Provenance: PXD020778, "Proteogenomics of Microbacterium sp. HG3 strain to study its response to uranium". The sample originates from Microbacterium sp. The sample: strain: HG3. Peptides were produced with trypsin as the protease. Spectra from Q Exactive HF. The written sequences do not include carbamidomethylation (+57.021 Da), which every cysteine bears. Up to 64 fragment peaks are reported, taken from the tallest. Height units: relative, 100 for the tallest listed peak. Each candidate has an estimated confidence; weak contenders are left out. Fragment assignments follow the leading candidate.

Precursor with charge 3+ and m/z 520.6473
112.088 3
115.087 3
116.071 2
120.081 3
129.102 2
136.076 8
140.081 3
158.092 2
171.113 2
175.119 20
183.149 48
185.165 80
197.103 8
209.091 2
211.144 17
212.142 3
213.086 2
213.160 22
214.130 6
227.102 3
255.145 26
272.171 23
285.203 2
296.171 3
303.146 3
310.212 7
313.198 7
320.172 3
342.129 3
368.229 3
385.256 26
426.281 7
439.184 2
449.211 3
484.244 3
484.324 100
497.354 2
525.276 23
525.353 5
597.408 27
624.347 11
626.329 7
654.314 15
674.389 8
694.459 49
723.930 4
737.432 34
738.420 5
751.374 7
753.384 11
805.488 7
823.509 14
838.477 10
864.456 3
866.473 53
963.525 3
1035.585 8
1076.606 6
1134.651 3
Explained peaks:
ion	m/z
y1+	175.119
y2+	272.171
y3+	385.256
y4+	484.324
y5+	597.408
y6+	694.459
y7+	823.509
y9+	1035.585
y10+	1134.651
y12++	674.389
y13++	723.930
b2+	213.160
b4+	426.281
b5+	525.353
b7+	737.432
b8+	866.473
b9+	963.525
b10+	1076.606
y1-NH3+	158.092
y2-NH3+	255.145
y3-NH3+	368.229
y7-H2O+	805.488
a2+	185.165
a5+	497.354
a8+	838.477
internal PI-CO	183.149
internal EP-H2O	209.091
internal PI	211.144
internal PD	213.086
internal GR	214.130
internal EP	227.102
internal PIV	310.212
internal VGR	313.198
internal PDE	342.129
internal PDEP	439.184
immonium R-NH3	112.088
Suggested sequence: IVGRVPDEPIVLPR (0.99)
Share of listed intensity explained: 83% | Bonds covered: 11 of 13 | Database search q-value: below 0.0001